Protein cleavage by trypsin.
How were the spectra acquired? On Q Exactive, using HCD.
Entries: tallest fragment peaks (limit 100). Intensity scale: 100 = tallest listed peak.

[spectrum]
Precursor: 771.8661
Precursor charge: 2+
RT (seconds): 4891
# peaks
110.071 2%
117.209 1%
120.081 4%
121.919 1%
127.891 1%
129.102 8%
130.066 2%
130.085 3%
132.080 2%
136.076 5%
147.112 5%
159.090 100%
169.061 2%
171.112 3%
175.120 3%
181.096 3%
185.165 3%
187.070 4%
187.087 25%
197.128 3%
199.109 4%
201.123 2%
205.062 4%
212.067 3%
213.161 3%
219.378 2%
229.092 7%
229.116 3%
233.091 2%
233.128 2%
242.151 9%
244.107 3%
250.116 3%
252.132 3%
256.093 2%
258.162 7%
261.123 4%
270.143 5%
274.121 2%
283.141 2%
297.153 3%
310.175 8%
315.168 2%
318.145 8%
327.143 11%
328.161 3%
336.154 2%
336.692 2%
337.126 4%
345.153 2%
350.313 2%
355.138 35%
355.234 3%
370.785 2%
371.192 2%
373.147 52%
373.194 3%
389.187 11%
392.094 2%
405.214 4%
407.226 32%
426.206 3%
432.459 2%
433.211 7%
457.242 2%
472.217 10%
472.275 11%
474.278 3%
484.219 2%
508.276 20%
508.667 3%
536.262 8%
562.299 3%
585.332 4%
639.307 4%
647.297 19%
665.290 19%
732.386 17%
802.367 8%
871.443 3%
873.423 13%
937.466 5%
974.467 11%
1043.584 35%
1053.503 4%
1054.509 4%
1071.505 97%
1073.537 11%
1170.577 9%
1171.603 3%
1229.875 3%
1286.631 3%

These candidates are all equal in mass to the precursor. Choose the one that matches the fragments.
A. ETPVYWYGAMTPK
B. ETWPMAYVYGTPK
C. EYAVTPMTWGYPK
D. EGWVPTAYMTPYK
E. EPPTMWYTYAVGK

EGWVPTAYMTPYK, option D.

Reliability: 0.99
Peaks accounted for: 147.112 y1; 310.175 y2; 407.226 y3; 508.276 y4; 639.307 y5; 802.367 y6; 873.423 y7; 974.467 y8; 1071.505 y9; 536.262 y9++; 1170.577 y10; 187.070 b2; 373.147 b3; 472.217 b4; 129.102 y1-H2O; 130.085 y1-NH3; 1053.503 y9-H2O; 1054.509 y9-NH3; 169.061 b2-H2O; 355.138 b3-H2O; 345.153 a3; 171.112 int PT-CO; 181.096 int PT-H2O; 197.128 int VP; 199.109 int PT; 233.128 int PY-CO; 244.107 int GW; 252.132 int PTA-H2O; 261.123 int PY; 270.143 int PTA; 318.145 int TAY-H2O; 336.154 int TAY; 665.290 int PTAYMT; 136.076 Y immonium; 159.090 W immonium